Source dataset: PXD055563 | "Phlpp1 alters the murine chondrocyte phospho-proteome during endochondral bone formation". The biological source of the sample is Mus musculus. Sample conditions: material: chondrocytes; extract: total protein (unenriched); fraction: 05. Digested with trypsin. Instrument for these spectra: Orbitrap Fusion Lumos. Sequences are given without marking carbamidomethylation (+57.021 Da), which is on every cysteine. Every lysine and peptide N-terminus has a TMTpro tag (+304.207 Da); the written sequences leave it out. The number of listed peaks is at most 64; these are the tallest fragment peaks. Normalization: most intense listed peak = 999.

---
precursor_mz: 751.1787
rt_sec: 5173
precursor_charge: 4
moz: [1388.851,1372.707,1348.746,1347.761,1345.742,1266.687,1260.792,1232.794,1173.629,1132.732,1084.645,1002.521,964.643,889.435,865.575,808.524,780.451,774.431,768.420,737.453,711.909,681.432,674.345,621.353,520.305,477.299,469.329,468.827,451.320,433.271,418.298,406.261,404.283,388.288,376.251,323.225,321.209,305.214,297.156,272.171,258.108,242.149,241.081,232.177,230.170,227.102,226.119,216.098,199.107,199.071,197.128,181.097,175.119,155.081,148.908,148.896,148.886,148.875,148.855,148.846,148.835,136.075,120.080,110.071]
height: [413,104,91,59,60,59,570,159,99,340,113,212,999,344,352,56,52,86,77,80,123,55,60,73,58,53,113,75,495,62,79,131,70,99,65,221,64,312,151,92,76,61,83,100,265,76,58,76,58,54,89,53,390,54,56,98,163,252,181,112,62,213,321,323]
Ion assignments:
175.12,y1
674.35,y5
889.44,y7
1002.52,y8
1372.71,y12
433.27,b1
865.58,b2
964.64,b3
1132.73,b5
1260.79,b6
1388.85,b7
1232.79,a6
242.15,AGI internal
258.11,EAG internal
297.16,PAQ internal
305.21,cleaved tag
Match: QKVPAQQLQEAGILSQEELQR - firm, 99%
Share of listed intensity explained: 46% | Cleavages seen: 11 of 20 | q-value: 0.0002 | From protein: Plectin (Plec, Q9QXS1) | Location: 2795-2815 | Organism: Mus musculus | Neutral mass: 3000.686 Da | Residues the ladder does not order: P4-A5, L8-Q9, E10-I13, S15-Q16, E17-Q20